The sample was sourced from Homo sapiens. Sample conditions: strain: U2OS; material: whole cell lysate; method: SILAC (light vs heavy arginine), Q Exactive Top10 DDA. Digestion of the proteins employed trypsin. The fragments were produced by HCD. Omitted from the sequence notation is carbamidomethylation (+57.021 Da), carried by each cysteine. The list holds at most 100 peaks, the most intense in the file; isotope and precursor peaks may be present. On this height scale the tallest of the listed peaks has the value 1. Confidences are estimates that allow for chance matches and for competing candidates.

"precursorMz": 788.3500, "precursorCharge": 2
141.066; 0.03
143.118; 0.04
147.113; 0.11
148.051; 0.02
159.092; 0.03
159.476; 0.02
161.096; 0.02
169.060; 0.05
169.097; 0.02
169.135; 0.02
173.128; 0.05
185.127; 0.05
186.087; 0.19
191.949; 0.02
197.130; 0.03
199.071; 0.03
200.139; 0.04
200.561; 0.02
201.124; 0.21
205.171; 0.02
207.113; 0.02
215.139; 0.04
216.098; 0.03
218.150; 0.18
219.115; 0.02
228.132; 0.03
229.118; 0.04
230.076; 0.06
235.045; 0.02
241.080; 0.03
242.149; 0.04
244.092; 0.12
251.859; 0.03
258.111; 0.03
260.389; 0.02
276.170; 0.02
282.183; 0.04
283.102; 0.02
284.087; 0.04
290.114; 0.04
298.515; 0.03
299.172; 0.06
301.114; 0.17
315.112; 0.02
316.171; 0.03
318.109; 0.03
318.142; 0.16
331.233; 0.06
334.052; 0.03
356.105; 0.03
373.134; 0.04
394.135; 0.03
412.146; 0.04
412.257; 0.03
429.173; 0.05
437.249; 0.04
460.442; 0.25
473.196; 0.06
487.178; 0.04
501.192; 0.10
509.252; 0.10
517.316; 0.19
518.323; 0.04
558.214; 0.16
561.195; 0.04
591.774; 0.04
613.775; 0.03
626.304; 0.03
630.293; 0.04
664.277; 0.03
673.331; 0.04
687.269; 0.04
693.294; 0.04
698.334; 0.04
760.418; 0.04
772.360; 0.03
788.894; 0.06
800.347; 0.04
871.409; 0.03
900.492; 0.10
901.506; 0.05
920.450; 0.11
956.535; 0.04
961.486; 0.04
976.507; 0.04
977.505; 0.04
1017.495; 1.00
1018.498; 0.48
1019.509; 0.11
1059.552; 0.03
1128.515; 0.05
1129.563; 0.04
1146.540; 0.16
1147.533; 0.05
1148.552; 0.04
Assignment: ANDQEPCGWWLAK isolated at M+1, probability 85%
Mods: only the fixed ones
Chemical formula: C70H99N19O21S
Monoisotopic mass: 1573.6984 Da
Backbone bonds with an ion: 10 of 12
From protein: RNA-binding protein FXR1 (FXR1, P51114)
Species: Homo sapiens
Observed mass: 1574.685 Da (M+1 peak)
Explained peaks:
mz,ion
147.113,y1
218.150,y2
331.233,y3
517.316,y4
760.418,y6
920.450,y7
1017.495,y8
509.252,y8++
1146.540,y9
186.087,b2
301.114,b3
429.173,b4
558.214,b5
200.139,y2-H2O
201.124,y2-NH3
169.060,b2-NH3
283.102,b3-H2O
284.087,b3-NH3
412.146,b4-NH3
185.127,internal LA
216.098,internal DQ-CO
230.076,internal ND
244.092,internal DQ
258.111,internal QE
315.112,internal PCG
373.134,internal DQE
487.178,internal NDQE
501.192,internal PCGW
687.269,internal PCGWW
159.092,W immonium
518.323,y4 isotope
1018.498,y8 isotope
1019.509,y8 2nd isotope